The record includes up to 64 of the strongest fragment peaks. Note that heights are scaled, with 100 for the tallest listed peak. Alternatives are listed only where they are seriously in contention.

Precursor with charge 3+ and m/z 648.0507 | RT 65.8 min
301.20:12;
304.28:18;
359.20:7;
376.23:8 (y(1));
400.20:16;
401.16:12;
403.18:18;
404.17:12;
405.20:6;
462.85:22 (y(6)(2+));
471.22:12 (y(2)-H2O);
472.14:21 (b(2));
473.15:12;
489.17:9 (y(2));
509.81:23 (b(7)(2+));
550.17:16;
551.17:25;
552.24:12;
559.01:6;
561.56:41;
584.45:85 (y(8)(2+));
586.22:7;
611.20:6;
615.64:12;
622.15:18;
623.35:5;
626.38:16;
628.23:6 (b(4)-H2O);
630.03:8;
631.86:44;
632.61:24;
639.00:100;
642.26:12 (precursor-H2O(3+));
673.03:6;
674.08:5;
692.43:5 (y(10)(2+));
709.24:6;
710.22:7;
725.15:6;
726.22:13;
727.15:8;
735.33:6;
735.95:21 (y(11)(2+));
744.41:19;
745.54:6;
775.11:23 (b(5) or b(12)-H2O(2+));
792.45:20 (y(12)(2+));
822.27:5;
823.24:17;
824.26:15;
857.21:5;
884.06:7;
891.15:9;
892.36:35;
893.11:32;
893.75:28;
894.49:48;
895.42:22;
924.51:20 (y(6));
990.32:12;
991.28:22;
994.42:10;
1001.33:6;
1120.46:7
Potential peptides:
- [+229.1629]-EISSESRPPQILK[+229.1629] (0.99)
Share of listed intensity explained: 26%; Cleavages seen: 7 of 12; Source protein: Protein O-mannosyl-transferase TMTC3 (Tmtc3, Q8BRH0); Taxon: Mus musculus; Observed mass: 1941.130 Da; Residues whose order the peaks leave open: S4-E5, S6-R7, P8-I11

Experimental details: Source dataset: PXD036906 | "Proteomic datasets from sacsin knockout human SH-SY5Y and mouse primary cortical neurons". Derived from Mus musculus. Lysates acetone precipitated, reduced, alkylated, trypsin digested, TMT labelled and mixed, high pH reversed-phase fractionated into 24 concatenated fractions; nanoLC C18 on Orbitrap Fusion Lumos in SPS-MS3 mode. The enzyme used for digestion was trypsin. Method used for fragmentation: CID. Fragment masses are of low resolution, good to about 0.5 m/z.